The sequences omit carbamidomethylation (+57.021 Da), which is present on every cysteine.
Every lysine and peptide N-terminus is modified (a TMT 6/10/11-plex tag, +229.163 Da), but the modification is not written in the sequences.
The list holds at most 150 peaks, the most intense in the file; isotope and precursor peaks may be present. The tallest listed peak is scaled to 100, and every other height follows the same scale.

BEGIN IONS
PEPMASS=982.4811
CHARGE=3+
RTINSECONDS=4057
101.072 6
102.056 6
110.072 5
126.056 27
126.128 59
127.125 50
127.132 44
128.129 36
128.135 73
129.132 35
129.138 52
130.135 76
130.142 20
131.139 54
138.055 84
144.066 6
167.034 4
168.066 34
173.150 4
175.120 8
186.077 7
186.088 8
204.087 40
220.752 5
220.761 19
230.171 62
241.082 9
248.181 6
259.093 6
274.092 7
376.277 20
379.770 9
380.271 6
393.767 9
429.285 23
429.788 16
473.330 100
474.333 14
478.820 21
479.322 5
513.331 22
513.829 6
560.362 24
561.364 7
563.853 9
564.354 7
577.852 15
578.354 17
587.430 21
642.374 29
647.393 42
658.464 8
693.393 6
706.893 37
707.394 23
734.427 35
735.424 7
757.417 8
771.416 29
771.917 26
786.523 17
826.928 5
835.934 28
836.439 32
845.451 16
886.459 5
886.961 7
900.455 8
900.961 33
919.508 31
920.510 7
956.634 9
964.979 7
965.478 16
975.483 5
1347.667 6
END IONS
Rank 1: KAQAVS(+79.97)EEEEEEEGQSSSPK
Confidence: 0.99
Modified residues: phosphorylation on S6; Elemental formula: C111[13C]12H201N27[15N]3O50P; Share of listed intensity explained: 78%; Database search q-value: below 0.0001; Source protein: ATP-dependent RNA helicase DDX24 (Ddx24, Q9ESV0); Species: Mus musculus
What each peak is: 376.277 [y1]; 473.330 [y2]; 560.362 [y3]; 647.393 [y4]; 734.427 [y5]; 919.508 [y7]; 587.430 [b1]; 658.464 [b2]; 786.523 [b3]; 393.767 [b3(2+)]; 429.285 [b4(2+)]; 956.634 [b5]; 478.820 [b5(2+)]; 845.451 [y6-NH3]; 513.331 [b6-H3PO4(2+)]; 577.852 [b7-H3PO4(2+)]; 642.374 [b8-H3PO4(2+)]; 706.893 [b9-H3PO4(2+)]; 771.416 [b10-H3PO4(2+)]; 835.934 [b11-H3PO4(2+)]; 900.455 [b12-H3PO4(2+)]; 964.979 [b13-H3PO4(2+)]; 186.088 [int. GQ]; 241.082 [int. EE-H2O]; 259.093 [int. EE]; 101.072 [immonium Q]; 102.056 [immonium E]; 230.171 [whole tag]; 126.128 [reporter]; 127.125 [reporter]; 127.132 [reporter]; 128.129 [reporter]; 128.135 [reporter]; 129.132 [reporter]; 129.138 [reporter]; 130.135 [reporter]; 130.142 [reporter]; 131.139 [reporter]; 429.788 [b4(2+) isotope]; 474.333 [y2 isotope]; 479.322 [b5(2+) isotope]; 513.829 [b6-H3PO4(2+) isotope]; 561.364 [y3 isotope]; 578.354 [b7-H3PO4(2+) isotope]; 707.394 [b9-H3PO4(2+) isotope]; 735.424 [y5 isotope]; 771.917 [b10-H3PO4(2+) isotope]; 836.439 [b11-H3PO4(2+) isotope]; 920.510 [y7 isotope]

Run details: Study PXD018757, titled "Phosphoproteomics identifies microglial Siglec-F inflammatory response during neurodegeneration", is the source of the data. The sample was taken from Mus musculus. The sample: method: TMT labelled, phosphopeptide enrichment, LC-MS/MS. enzyme=trypsin. Fragmentation | HCD.